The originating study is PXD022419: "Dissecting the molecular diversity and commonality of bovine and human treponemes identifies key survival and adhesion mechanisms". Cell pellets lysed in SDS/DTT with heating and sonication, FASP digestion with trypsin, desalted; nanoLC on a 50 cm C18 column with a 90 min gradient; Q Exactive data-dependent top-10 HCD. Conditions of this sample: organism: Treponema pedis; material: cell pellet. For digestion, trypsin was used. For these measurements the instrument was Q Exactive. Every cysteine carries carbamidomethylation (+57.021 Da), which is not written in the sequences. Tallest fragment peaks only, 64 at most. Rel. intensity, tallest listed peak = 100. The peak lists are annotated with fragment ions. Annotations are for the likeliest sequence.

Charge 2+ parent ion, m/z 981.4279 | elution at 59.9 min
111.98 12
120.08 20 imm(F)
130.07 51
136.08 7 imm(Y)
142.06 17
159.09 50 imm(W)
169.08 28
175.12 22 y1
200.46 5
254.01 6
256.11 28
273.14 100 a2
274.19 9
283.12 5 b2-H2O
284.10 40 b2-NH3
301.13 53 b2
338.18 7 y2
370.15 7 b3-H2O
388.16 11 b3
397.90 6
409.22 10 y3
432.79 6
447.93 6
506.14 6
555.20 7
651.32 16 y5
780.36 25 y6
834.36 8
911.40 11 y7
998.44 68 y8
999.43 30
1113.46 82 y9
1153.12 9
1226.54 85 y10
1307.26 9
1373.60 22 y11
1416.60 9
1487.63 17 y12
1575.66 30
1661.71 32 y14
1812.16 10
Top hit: NWSSNFIDSMENQAYR (0.99)
Modified residues: none; Formula: C84H120N24O29S; Theoretical neutral mass: 1960.8374 Da; Mass error: +2.0 ppm; Protein match: Alpha-2-macroglobulin domain-containing protein (TPE_2584, S6A540); Protein positions: 1507-1522; Observed mass: 1960.841 Da; Order taken from the database: N1-W2, N12-Q13